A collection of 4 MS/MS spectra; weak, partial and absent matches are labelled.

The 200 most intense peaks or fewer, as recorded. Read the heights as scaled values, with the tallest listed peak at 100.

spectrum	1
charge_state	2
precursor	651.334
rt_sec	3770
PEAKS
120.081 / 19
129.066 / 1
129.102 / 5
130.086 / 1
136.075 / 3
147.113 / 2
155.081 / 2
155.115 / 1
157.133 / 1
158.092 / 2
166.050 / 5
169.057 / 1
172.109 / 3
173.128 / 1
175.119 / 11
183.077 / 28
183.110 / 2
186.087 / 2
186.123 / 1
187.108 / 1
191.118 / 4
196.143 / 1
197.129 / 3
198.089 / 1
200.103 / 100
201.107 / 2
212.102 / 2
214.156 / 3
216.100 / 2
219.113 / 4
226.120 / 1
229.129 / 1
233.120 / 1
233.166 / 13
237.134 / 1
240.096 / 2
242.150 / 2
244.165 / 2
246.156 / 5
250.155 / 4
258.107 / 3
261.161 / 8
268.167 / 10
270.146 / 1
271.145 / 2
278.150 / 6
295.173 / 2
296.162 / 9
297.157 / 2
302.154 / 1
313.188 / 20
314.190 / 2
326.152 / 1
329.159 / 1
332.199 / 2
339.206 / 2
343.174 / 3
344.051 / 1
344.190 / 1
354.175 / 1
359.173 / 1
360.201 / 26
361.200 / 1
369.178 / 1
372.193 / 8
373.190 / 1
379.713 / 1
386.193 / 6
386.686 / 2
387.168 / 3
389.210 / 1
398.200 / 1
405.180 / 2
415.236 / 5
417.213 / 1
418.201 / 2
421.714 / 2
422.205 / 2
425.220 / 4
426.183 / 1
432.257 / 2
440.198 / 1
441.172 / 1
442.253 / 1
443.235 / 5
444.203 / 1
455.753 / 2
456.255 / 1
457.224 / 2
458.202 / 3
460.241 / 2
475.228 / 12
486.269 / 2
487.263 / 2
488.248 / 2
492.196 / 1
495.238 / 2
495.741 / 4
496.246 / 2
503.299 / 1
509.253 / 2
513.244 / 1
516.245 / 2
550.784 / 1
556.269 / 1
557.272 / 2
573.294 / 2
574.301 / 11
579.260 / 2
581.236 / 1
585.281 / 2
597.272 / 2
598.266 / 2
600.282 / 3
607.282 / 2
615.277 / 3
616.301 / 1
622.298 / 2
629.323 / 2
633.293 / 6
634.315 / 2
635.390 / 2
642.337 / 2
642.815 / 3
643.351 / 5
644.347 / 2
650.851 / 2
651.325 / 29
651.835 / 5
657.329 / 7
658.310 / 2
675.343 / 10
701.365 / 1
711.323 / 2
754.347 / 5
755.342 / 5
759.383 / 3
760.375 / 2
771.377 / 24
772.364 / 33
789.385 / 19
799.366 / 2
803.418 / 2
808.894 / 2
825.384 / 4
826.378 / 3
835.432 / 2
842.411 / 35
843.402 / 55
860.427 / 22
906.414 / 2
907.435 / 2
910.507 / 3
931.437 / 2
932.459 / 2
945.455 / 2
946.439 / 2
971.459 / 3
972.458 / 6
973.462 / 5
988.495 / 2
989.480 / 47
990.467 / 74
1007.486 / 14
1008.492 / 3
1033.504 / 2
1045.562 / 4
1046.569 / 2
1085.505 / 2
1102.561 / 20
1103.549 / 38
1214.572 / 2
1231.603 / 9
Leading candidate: no peptide assigned

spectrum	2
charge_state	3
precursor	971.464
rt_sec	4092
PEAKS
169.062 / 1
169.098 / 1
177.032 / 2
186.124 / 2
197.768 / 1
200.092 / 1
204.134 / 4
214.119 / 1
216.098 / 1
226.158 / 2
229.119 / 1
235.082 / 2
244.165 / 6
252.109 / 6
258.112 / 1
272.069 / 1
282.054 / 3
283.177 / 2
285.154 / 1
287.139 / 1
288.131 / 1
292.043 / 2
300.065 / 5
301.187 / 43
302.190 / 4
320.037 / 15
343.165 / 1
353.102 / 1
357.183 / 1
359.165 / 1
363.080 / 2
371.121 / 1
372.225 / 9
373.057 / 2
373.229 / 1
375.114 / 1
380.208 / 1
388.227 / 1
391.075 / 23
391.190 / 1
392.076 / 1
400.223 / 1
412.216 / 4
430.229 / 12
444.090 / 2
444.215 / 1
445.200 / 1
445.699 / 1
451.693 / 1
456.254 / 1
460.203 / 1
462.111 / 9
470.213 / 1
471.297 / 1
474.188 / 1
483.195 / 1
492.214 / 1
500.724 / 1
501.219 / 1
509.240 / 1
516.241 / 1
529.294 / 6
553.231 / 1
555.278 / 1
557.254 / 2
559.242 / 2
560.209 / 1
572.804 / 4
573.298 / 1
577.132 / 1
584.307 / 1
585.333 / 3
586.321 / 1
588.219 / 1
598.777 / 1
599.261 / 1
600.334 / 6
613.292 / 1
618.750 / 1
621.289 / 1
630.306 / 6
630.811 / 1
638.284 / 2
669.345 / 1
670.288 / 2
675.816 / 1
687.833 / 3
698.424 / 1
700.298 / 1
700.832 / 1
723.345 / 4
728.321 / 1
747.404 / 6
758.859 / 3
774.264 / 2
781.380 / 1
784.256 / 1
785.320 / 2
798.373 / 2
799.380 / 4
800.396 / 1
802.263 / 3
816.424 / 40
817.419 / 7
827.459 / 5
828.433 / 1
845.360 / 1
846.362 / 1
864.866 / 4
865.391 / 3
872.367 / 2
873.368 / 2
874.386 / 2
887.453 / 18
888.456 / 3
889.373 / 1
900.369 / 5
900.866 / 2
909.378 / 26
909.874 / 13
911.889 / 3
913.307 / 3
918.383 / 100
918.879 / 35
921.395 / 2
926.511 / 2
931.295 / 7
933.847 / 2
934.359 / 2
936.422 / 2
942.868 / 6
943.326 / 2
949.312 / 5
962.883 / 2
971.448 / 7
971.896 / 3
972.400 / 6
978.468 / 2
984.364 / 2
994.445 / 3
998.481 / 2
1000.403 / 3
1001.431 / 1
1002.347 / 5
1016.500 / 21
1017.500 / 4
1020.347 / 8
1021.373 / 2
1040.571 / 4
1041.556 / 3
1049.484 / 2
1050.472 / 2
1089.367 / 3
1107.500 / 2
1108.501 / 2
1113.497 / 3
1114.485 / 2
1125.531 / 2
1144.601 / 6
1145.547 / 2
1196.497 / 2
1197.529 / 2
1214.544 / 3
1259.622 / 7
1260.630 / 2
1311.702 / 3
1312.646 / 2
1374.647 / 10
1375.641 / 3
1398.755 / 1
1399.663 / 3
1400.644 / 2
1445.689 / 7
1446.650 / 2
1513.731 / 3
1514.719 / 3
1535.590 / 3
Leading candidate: NHKEEM(ox)SQLTGQN(deam)SGDVNVEINVAPGK
P(correct): 50%
Other contenders: NHKEEM(ox)SQLTGQNSGDVN(deam)VEINVAPGK (confidence 30%); NHKEEM(ox)SQLTGQ(deam)NSGDVNVEINVAPGK (confidence 15%)
These differ only in where the modification sits.
Peak labels, assuming the first:
186.12  y2-H2O
204.13  y2
235.08  b2-NH3
252.11  b2
283.18  y3-H2O
301.19  y3
302.19  y3 M+1
372.23  y4
373.23  y4 M+1
380.21  b3
471.30  y5
492.21  b4-NH3
509.24  b4
557.25  b9^2
585.33  y6
598.78  b10-H2O^2
599.26  b10-NH3^2
638.28  b5
698.42  y7
785.32  b6
827.46  y8
872.37  b7
926.51  y9
1000.40  b8
1040.57  y10
1113.50  b9
1197.53  b10-NH3
1214.54  b10
1311.70  y13
1374.65  b26-H2O^2
1399.66  y26^2
1513.73  y15

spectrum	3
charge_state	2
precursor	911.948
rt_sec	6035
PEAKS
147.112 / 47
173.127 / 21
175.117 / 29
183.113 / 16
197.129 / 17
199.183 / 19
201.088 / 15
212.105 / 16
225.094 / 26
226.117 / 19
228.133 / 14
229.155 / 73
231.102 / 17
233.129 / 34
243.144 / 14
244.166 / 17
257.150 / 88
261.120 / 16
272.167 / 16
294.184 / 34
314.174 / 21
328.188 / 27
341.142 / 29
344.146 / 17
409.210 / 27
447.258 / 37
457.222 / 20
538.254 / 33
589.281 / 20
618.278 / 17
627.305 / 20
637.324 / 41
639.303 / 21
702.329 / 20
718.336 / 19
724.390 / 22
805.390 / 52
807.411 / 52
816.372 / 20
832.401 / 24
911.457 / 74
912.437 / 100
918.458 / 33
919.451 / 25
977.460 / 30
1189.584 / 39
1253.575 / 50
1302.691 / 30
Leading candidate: LE(me)AELGNM(ox)QGLVEDFK
P(correct): 85%
Other contenders: something unlisted (confidence 15%)
Peak labels:
147.11  y1
201.09  int(AE)
229.16  a2
257.15  b2
294.18  y2
314.17  int(AEL)
328.19  b3
344.15  int(E(me)AE)
409.21  y3
457.22  b4
538.25  y4
618.28  y11-H2O^2
627.31  y11^2
637.32  y5
807.41  y7
918.46  y8-NH3
1189.58  y11-CH4SO
1253.58  y11

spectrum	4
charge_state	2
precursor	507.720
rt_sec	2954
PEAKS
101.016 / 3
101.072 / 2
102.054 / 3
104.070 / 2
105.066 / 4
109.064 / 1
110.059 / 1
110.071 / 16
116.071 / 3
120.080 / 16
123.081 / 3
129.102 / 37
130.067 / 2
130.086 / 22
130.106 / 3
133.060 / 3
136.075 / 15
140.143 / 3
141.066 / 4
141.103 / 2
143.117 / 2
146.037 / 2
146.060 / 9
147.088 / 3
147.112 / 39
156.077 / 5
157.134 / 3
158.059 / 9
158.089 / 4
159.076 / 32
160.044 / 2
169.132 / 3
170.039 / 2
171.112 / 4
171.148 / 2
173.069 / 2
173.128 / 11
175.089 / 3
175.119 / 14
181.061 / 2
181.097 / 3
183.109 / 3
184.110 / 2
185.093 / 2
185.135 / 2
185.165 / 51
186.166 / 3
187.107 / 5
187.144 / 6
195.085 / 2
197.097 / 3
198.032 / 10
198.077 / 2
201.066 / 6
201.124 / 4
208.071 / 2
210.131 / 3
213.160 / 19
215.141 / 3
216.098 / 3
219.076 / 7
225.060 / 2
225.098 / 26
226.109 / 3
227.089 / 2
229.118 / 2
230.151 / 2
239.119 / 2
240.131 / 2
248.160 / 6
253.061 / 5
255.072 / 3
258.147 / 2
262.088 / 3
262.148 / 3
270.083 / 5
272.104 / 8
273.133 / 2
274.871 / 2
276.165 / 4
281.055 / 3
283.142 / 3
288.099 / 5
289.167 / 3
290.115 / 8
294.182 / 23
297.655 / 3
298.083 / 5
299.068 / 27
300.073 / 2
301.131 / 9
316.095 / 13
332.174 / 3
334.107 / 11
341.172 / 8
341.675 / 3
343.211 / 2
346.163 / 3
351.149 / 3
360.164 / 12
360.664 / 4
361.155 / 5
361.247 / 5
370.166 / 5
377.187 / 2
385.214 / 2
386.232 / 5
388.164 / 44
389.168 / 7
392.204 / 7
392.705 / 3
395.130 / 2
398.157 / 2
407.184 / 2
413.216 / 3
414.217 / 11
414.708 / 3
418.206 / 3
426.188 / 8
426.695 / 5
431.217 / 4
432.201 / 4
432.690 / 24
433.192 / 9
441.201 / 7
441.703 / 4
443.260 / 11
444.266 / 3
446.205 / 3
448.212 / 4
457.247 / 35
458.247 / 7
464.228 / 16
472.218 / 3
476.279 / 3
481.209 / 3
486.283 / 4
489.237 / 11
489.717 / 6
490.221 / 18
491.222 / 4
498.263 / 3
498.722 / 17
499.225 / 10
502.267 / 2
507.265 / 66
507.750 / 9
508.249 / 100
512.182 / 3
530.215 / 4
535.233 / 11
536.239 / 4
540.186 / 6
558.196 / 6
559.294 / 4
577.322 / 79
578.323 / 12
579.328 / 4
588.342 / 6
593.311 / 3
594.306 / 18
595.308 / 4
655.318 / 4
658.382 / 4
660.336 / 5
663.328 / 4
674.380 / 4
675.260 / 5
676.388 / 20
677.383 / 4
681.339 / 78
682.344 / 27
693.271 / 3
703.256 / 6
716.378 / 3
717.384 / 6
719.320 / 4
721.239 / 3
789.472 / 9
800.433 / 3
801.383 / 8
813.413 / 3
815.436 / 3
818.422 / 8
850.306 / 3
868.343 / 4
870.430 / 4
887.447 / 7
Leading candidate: DW(diox)SHYFK
P(correct): 90%
Peak labels:
110.07  H immonium
120.08  F immonium
129.10  y1-H2O
130.09  y1-NH3
130.11  y1-H2O M+1
136.08  Y immonium
147.11  y1
294.18  y2
297.66  y4^2
316.10  b2-H2O
334.11  b2
341.17  y5^2
341.68  y5^2 M+1
388.16  int(SHY)
389.17  int(SHY) M+1
441.20  y6-H2O^2
441.70  y6-H2O^2 M+1
457.25  y3
458.25  y3 M+1
498.72  precursor-H2O^2
499.23  precursor-H2O^2 M+1
535.23  int(SHYF)
536.24  int(SHYF) M+1
540.19  b4-H2O
558.20  b4
594.31  y4
595.31  y4 M+1
663.33  y5-H2O
681.34  y5
682.34  y5 M+1
703.26  b5-H2O

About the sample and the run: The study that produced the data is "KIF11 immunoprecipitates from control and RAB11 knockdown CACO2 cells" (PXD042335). Sample source (organism): Homo sapiens. The digest was prepared with trypsin. Fragmentation by HCD; spectra measured on Q Exactive HF.